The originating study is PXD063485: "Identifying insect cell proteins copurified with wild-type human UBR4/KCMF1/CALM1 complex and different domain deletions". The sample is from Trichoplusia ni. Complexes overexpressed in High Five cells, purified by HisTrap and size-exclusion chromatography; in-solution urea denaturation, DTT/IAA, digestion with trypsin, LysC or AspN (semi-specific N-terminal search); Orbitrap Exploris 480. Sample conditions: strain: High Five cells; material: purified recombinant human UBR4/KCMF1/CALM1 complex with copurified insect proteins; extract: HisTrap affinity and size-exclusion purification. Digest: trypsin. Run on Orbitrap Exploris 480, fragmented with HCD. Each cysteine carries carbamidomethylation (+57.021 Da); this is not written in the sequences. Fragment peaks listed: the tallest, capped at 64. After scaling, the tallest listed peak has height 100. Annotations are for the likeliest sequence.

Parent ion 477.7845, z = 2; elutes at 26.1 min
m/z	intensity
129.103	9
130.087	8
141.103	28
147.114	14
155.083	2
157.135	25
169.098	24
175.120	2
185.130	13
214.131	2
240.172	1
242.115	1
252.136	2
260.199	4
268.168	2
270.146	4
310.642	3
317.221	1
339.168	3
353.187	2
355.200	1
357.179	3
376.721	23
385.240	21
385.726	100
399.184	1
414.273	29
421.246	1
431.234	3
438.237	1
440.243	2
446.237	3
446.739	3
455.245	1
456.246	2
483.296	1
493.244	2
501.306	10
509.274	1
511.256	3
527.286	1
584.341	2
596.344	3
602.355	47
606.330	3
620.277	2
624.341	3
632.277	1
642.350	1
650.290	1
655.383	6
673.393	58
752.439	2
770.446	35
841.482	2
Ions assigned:
- 147.114: y(1) +K
- 260.199: y(2) +L
- 317.221: y(3) +G
- 414.273: y(4) +P
- 501.306: y(5) +S
- 602.355: y(6) +T
- 673.393: y(7) +A
- 770.446: y(8) +P
- 385.726: y(8)²⁺
- 841.482: y(9) +A
- 421.246: y(9)²⁺
- 185.130: b(2) +LA
- 129.103: y(1)-H2O
- 130.087: y(1)-NH3
- 483.296: y(5)-H2O
- 584.341: y(6)-H2O
- 655.383: y(7)-H2O
- 752.439: y(8)-H2O
- 376.721: y(8)-H2O²⁺
- 157.135: a(2)
- 141.103: internal AP-CO
- 155.083: internal PG
- 169.098: internal AP
- 242.115: internal SPG
- 252.136: internal PAT-H2O
- 268.168: internal PGL
- 270.146: internal PAT
- 355.200: internal SPGL
- 357.179: internal PATS
- 511.256: internal PATSPG
Suggested sequence: LAPATSPGLK
Conf.: 99%
Other candidates: n/a
Molecular formula: C43H75N11O13
Monoisotopic mass: 953.5546 Da
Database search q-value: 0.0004
Organism: Trichoplusia ni
Observed mass: 953.554 Da
Residues whose order the peaks leave open: none